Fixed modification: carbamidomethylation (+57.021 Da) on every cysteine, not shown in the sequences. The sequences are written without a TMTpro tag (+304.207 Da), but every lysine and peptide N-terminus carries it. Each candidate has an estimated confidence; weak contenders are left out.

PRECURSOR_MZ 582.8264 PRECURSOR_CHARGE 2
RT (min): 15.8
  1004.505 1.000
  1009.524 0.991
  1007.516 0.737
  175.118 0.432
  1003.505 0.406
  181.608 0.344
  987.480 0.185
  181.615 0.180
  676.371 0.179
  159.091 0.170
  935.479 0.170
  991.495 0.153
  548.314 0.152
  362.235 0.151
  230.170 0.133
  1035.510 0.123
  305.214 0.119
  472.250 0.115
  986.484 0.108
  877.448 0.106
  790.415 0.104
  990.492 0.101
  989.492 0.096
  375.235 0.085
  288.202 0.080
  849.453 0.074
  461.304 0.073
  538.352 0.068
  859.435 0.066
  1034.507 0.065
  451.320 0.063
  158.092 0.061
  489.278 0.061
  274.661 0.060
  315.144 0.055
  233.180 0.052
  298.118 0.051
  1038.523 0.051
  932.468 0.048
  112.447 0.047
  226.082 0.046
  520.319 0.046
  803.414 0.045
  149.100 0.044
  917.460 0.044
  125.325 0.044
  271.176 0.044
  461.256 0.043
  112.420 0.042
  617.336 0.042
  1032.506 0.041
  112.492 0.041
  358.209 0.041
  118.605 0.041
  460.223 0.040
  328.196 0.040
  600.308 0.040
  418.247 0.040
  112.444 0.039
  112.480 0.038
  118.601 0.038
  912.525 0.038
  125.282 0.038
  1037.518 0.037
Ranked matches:
1. GWQNSIR (confidence 0.99)
PTMs: only the fixed ones | Chemical formula: C45[13C]7H82N14[15N]2O14 | Backbone bonds with an ion: 6 of 6 | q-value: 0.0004 | Measured neutral mass: 1163.638 Da | Order not fixed by the main ion series: none
Interpreted peaks: 158.092 (y1-NH3); 159.091 (W immonium); 175.118 (y1); 271.176 (y2-NH3); 288.202 (y2); 305.214 (whole tag); 358.209 (y3-NH3); 362.235 (b1); 375.235 (y3); 472.250 (y4-NH3); 489.278 (y4); 520.319 (a2); 548.314 (b2); 600.308 (y5-NH3); 617.336 (y5); 676.371 (b3); 790.415 (b4); 803.414 (y6); 849.453 (a5); 859.435 (b5-H2O); 877.448 (b5)

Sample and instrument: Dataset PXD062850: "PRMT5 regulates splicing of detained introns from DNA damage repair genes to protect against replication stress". The sample was sourced from Homo sapiens. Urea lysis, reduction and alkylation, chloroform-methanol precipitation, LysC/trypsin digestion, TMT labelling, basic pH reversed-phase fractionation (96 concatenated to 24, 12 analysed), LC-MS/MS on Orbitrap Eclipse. Recorded for this sample: material: Merkel cell carcinoma cells. The proteins had been digested by trypsin. Fragmentation by HCD; spectra measured on Orbitrap Eclipse.